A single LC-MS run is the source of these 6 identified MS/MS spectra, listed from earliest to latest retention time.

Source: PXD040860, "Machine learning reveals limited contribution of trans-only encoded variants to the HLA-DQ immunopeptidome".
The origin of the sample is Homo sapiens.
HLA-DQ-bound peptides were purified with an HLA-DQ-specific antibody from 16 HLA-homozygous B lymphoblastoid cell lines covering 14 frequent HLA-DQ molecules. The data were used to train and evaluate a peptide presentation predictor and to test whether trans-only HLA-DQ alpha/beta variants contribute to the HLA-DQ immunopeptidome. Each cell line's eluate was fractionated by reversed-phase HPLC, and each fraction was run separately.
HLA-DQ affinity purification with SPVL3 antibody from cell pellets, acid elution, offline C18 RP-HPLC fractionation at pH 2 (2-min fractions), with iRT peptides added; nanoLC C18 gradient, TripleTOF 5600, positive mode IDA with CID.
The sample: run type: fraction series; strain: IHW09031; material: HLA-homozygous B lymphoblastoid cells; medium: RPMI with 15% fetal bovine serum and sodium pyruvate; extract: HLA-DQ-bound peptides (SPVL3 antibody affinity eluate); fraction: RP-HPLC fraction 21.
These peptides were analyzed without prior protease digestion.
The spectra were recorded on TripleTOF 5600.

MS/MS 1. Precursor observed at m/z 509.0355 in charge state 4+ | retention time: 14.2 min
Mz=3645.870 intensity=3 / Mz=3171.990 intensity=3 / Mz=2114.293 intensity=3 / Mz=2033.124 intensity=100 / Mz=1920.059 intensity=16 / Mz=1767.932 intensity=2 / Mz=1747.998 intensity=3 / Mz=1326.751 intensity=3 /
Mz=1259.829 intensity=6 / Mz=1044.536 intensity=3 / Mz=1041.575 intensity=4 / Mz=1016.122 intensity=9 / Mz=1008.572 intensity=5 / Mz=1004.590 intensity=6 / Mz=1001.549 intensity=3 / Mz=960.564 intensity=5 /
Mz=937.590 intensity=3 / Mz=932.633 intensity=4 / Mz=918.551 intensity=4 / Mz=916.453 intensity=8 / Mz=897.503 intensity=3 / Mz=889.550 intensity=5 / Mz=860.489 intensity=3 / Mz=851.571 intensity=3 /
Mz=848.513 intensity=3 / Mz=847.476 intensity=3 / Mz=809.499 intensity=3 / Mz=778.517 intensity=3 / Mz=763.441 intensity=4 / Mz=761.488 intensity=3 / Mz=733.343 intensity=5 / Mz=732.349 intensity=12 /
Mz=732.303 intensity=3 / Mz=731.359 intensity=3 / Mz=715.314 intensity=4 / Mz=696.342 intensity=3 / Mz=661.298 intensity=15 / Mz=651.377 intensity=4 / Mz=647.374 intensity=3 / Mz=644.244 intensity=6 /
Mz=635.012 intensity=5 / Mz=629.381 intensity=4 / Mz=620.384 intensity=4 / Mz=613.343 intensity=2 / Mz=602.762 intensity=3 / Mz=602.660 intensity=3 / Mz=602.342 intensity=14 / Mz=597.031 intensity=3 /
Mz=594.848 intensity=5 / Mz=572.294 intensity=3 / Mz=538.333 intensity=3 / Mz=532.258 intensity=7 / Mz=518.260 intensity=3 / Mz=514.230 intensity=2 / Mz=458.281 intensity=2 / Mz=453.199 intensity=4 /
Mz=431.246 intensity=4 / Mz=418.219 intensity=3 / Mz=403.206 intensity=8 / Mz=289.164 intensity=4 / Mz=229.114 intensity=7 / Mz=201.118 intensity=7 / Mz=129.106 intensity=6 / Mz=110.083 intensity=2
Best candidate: LDLSKRYIKALAEENRN
ID confidence: 99%
Modifications: none
Share of listed intensity explained: 59%
Protein: Alpha-1,6-mannosylglycoprotein 6-beta-N-acetylglucosaminyltransferase A (MGAT5, Q09328)
Precursor neutral mass: 2032.113 Da
Matched peaks: {"y2": 289.16, "y3": 403.21, "y4": 532.26, "y5": 661.30, "y6": 732.35, "y8": 916.45, "y9": 1044.54, "y15 3+": 602.34, "y16": 1920.06, "b2": 229.11, "b10 2+": 594.85, "b11 2+": 651.38, "b12 3+": 458.28, "y4-H2O": 514.23, "y5-NH3": 644.24, "y6-NH3": 715.31, "a2": 201.12, "precursor": 2033.12, "y6 isotope": 733.34}

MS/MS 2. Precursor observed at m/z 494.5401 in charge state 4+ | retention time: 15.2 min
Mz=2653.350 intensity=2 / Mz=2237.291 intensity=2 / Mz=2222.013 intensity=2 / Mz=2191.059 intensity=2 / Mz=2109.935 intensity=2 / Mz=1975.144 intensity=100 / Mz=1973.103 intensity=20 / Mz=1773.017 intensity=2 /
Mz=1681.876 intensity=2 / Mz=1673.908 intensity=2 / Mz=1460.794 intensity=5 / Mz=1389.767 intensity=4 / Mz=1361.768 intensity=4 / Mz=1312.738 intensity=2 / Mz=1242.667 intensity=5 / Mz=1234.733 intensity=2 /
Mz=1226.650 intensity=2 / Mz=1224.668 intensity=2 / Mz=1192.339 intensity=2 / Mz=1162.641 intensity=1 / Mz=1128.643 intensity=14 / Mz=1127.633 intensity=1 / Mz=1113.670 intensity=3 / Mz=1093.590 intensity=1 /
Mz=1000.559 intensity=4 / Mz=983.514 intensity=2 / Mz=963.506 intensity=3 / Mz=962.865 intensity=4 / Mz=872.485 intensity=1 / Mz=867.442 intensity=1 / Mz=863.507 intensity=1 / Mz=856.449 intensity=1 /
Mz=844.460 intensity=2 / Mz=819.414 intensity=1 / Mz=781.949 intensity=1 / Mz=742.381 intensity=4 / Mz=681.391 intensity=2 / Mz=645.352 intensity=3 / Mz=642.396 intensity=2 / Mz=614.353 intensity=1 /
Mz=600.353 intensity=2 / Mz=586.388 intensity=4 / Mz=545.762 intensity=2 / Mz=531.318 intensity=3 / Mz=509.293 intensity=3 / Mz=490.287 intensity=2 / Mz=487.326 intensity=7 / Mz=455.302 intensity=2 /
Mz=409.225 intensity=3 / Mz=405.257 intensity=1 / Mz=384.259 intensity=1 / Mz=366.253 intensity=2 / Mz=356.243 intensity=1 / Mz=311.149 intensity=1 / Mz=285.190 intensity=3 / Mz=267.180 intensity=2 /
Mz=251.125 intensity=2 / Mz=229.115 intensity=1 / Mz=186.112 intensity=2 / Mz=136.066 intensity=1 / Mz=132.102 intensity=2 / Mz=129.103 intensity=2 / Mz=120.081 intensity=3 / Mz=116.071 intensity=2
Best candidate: GQRRFNLQKNFVGKVAL
ID confidence: 99%
Modifications: none
Share of listed intensity explained: 64%
Protein: Cochlin (COCH, O43405)
Precursor neutral mass: 1974.131 Da
Matched peaks: {"y1": 132.10, "y5": 487.33, "y6": 586.39, "b5": 645.35, "b7": 872.49, "b8": 1000.56, "b9": 1128.64, "b10": 1242.67, "b11": 1389.77, "b14": 1673.91, "b15": 1773.02, "y6-NH3 2+": 285.19, "y11-NH3 2+": 600.35, "y13-NH3": 1460.79, "b6-NH3": 742.38, "b8-NH3": 983.51, "b10-H2O": 1224.67, "a11": 1361.77, "precursor-NH3 4+": 490.29, "precursor": 1975.14, "VGKV internal": 384.26, "F immonium": 120.08}

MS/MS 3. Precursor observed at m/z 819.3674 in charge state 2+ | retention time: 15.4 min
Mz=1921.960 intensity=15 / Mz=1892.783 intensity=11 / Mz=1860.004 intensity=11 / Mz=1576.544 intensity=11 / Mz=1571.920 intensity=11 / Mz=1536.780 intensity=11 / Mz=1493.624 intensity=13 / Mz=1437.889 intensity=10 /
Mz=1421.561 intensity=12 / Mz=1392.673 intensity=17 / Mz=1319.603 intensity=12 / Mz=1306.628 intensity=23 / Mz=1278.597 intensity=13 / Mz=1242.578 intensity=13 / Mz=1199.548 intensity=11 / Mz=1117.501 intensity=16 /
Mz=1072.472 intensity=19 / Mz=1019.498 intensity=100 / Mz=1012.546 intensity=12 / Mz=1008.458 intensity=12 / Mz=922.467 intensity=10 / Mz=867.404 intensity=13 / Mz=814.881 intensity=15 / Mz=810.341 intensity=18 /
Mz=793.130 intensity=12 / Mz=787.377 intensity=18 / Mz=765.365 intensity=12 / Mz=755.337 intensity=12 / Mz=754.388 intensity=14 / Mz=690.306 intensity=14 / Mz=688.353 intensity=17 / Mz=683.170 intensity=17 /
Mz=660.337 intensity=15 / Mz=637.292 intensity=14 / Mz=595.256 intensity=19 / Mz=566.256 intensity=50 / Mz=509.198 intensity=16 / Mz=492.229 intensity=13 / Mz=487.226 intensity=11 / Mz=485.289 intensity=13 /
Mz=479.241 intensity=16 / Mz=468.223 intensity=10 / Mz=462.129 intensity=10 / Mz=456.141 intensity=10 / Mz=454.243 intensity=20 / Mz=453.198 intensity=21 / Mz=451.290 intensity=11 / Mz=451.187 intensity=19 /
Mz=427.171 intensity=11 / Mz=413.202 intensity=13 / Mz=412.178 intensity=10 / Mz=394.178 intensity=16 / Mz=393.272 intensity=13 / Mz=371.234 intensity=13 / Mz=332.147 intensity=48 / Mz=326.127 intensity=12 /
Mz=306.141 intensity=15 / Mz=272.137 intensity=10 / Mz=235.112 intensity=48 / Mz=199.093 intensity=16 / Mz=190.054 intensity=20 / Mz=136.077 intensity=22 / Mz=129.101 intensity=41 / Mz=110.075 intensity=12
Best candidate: (ac)-M(ox)EDGKPVWAPHPTD
ID confidence: 99%
Modifications: acetylation on the N-terminus and oxidation on M1
Share of listed intensity explained: 41%
Protein: Unconventional myosin-VI (MYO6, Q9UM54)
Precursor neutral mass: 1636.720 Da
Matched peaks: {"y3": 332.15, "y5": 566.26, "y6": 637.29, "y7 2+": 412.18, "y8": 922.47, "y9": 1019.50, "y12": 1319.60, "y12 2+": 660.34, "b1": 190.05, "b9": 1072.47, "b11": 1306.63, "y4-H2O": 451.19, "b8-H2O 2+": 492.23, "b11-CH4SO": 1242.58, "a11": 1278.60, "precursor-CH4SO 2+": 787.38, "precursor-H2O 2+": 810.34, "PVWA internal": 454.24, "PVWAPH internal": 688.35}

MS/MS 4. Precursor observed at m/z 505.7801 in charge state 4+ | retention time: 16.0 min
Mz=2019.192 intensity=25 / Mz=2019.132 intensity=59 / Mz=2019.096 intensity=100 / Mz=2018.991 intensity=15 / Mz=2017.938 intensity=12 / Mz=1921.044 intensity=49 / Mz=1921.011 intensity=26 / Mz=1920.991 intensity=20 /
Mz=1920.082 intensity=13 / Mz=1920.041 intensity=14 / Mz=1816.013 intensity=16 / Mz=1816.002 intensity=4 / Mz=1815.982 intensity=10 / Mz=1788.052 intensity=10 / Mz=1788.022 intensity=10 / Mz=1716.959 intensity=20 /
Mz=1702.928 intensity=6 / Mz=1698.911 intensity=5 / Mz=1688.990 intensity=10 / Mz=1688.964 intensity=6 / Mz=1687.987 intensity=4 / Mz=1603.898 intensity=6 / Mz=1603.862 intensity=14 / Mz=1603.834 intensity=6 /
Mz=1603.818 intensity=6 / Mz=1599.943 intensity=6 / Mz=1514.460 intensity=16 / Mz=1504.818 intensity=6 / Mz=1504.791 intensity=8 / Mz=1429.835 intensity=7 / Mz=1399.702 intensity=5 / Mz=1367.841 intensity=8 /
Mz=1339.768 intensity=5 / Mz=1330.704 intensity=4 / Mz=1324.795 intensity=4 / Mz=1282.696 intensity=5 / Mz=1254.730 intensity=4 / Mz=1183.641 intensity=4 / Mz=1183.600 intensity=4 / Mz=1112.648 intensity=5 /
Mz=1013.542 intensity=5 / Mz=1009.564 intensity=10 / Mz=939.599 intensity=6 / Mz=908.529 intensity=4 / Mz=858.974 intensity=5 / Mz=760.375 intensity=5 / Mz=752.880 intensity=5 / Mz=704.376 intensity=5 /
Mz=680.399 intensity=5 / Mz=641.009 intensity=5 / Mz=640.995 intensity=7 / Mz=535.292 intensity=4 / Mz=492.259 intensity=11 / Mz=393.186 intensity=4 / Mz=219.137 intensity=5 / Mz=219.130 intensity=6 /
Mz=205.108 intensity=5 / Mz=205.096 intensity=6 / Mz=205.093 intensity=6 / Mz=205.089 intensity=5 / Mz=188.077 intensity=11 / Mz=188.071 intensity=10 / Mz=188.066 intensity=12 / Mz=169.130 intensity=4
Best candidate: VPSHAVVARTVGGKEDVIW
ID confidence: 99%
Modifications: none
Share of listed intensity explained: 20%
Protein: Serotransferrin (TF, Q29443)
Precursor neutral mass: 2019.091 Da
Matched peaks: {"y1": 205.10, "y12": 1330.70, "y18": 1921.04, "y18 3+": 641.01, "b5": 492.26, "b14 2+": 680.40, "b16": 1603.86, "b16 3+": 535.29, "b17": 1702.93, "b18": 1816.01, "b18 2+": 908.53, "a2": 169.13, "a18": 1788.02, "PSHA internal": 393.19}

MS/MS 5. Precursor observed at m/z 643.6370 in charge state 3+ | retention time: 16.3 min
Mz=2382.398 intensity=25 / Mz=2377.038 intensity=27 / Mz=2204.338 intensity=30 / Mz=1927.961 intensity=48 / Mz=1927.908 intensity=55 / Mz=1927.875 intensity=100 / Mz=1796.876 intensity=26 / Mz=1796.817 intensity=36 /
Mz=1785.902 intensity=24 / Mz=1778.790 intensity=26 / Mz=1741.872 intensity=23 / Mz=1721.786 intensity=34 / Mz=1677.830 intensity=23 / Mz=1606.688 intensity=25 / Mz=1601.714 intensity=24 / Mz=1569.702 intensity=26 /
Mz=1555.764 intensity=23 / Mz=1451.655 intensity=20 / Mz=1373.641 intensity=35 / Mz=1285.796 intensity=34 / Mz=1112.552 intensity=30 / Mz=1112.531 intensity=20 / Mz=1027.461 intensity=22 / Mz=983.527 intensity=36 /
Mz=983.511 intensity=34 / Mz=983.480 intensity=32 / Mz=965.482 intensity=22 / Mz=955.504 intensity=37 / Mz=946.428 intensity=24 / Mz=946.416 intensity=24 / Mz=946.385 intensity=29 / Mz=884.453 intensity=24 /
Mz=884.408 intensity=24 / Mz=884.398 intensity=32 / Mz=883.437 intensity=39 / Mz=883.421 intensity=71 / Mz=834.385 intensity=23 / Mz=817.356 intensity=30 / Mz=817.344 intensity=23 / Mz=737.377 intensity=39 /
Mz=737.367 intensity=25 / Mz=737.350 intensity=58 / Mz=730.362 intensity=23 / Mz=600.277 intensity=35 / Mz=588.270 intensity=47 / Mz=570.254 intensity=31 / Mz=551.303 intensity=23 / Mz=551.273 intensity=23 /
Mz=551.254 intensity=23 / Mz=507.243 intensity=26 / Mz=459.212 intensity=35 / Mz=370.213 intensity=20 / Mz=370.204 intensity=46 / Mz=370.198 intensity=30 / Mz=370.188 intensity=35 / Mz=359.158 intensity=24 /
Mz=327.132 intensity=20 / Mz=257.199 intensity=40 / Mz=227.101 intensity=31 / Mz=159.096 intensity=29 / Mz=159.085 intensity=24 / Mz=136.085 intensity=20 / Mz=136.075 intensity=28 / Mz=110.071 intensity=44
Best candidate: HLHYWFVESQKDPEN
ID confidence: 99%
Modifications: none
Share of listed intensity explained: 30%
Protein: Lysosomal protective protein (CTSA, P10619)
Precursor neutral mass: 1927.889 Da
Matched peaks: {"y3": 359.16, "y6": 730.36, "y7": 817.36, "y8": 946.42, "b4": 551.27, "b5": 737.35, "b6": 884.41, "b7": 983.48, "b8": 1112.53, "b9 2+": 600.28, "b13 2+": 834.39, "b14": 1796.82, "y9-H2O": 1027.46, "y10-NH3 2+": 588.27, "b3-H2O": 370.20, "b7-H2O": 965.48, "b14-H2O": 1778.79, "SQKD internal": 459.21, "H immonium": 110.07, "Y immonium": 136.08}

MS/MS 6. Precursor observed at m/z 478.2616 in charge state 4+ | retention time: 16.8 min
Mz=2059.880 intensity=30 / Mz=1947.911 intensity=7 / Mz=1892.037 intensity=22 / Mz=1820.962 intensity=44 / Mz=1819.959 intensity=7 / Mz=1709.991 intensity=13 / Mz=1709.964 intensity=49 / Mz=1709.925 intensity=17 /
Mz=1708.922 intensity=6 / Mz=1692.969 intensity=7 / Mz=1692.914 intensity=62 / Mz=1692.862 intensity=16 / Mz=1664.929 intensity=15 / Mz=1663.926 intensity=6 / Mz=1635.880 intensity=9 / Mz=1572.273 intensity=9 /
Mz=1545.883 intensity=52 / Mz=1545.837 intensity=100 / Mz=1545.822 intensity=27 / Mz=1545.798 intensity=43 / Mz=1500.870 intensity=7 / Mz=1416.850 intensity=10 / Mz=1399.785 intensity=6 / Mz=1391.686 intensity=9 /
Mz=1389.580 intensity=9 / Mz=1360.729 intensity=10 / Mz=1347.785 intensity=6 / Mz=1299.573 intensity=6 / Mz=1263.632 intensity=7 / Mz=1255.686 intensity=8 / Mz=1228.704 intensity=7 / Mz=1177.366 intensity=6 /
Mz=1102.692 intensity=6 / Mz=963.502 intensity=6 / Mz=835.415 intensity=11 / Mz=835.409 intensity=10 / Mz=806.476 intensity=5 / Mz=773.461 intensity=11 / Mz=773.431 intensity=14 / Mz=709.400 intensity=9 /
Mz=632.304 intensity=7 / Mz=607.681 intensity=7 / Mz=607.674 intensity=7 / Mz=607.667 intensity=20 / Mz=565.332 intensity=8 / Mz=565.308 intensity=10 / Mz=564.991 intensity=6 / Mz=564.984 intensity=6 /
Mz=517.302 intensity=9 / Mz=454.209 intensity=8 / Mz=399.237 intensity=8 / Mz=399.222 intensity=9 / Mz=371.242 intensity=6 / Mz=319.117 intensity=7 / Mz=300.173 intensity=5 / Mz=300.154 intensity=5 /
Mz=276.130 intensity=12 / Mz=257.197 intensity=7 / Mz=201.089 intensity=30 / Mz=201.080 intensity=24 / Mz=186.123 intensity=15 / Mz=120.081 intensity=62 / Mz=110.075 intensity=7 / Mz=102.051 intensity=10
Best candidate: GKNVNAGGHKLGLGLEFQA
ID confidence: 99%
Modifications: none
Share of listed intensity explained: 44%
Protein: Non-selective voltage-gated ion channel VDAC1 (VDAC1, P21796)
Precursor neutral mass: 1909.017 Da
Matched peaks: {"b2": 186.12, "b3": 300.17, "b4": 399.24, "b9": 835.42, "b10": 963.50, "b15": 1416.85, "b16": 1545.84, "b16 2+": 773.43, "b17": 1692.91, "b17 3+": 564.98, "b18": 1820.96, "b18 3+": 607.67, "y2-NH3": 201.09, "b13-H2O": 1228.70, "b15-NH3": 1399.79, "a4": 371.24, "a17": 1664.93, "FQ internal": 276.13, "GLE internal": 300.15, "F immonium": 120.08}